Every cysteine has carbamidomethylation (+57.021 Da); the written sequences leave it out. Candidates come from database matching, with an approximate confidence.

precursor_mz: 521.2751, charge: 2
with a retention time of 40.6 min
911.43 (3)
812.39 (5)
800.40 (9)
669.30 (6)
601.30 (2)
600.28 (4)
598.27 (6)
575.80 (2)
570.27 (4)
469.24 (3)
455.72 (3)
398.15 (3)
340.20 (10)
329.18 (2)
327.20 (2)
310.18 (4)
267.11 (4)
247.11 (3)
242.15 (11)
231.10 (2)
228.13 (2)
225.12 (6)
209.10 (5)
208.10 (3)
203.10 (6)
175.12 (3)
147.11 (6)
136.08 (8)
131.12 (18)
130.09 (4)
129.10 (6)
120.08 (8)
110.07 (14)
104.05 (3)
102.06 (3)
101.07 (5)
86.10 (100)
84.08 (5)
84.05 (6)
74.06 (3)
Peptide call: IQSLMEHAL, 99%
Mods: none
Calculated monoisotopic mass: 1040.5325 Da
Precursor mass error: +3.1 ppm
Explained intensity: 64%
Bonds covered: 6 of 8
Observed mass: 1040.536 Da
Matched peaks: {"340.20": "y3", "469.24": "y4", "600.28": "y5", "800.40": "y7", "242.15": "b2", "329.18": "b3", "455.72": "b8++", "911.43": "y8-NH3", "225.12": "b2-NH3", "209.10": "internal HA", "267.11": "internal EH", "398.15": "internal MEH", "84.05": "immonium E-H2O", "86.10": "immonium L/I", "101.07": "immonium Q", "102.06": "immonium E", "104.05": "immonium M", "110.07": "immonium H"}

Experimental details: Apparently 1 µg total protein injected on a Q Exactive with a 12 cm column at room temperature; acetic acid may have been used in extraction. Enzyme used for proteolysis: trypsin. Fragmentation mode: HCD.